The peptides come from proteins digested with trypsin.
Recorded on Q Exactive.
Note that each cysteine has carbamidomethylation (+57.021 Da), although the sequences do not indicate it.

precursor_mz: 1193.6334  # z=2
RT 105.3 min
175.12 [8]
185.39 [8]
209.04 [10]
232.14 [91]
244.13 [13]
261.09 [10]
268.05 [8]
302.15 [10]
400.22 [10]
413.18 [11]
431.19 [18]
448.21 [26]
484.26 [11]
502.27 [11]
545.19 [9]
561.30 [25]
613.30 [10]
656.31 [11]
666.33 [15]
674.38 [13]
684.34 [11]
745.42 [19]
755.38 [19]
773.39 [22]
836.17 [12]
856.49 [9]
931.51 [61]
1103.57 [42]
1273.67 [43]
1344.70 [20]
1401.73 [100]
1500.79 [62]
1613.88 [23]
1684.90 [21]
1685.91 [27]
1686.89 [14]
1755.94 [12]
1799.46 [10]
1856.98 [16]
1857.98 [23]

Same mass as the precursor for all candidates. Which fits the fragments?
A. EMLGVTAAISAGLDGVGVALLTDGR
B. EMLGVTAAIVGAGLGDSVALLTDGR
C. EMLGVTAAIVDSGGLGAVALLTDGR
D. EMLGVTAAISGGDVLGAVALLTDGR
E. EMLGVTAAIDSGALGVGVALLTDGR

Which one? B, EMLGVTAAIVGAGLGDSVALLTDGR.

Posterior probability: 0.99
Ions assigned:
175.12,y1
232.14,y2
244.13,int. TAA
261.09,b2
302.15,int. MLG
413.18,b4-H2O
431.19,b4
448.21,y4
561.30,y5
613.30,b6-H2O
674.38,y6
684.34,b7-H2O
745.42,y7
755.38,b8-H2O
773.39,b8
931.51,y9
1103.57,y11
1273.67,y13
1344.70,y14
1401.73,y15
1500.79,y16
1613.88,y17
1684.90,y18
1685.91,y18 isotope
1755.94,y19
1856.98,y20
1857.98,y20 isotope